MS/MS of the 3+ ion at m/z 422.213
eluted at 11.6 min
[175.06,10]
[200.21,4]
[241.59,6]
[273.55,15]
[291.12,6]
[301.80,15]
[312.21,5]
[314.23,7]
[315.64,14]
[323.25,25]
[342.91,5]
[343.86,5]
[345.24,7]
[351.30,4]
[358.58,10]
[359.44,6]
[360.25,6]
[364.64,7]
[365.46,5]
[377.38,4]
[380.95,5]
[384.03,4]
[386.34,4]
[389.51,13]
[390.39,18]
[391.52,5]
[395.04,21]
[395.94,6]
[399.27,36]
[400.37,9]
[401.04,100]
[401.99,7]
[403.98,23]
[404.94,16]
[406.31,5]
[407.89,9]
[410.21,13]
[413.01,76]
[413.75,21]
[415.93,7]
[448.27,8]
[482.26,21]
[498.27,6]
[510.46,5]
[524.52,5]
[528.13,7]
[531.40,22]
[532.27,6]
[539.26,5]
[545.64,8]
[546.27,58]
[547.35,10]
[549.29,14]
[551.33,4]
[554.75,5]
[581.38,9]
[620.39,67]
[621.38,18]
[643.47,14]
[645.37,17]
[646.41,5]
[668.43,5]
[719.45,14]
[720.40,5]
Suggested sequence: RAGYTAVM[+15.9949]SHR
Match confidence: 0.99
Formula: C52H85N19O16S; Calculated mass: 1263.6142 Da; Bond coverage: 7 of 10; Precursor neutral mass: 1263.617 Da; Order not shown by the fragments: R1-Y4
Fragment annotation: y1 175.06, y2 312.21, y3 399.27, y4 546.27, y5 645.37, y5²⁺ 323.25, b4 448.27, b5 549.29, b6 620.39, b7 719.45, b6-H2O²⁺ 301.80, y3+i 400.37, y4+i 547.35, b6+i 621.38, y5+i 646.41, b7+i 720.40

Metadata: Recorded for this sample: organism: groundwater microbial community; material: filtered groundwater biomass; setting: high-CO2 cold-water geyser groundwater; extract: SDS protein extract, in-gel tryptic digest. The proteins had been digested by trypsin. MS instrument: LTQ Orbitrap Elite | fragmentation: CID. Fragment tolerance: 0.5 m/z.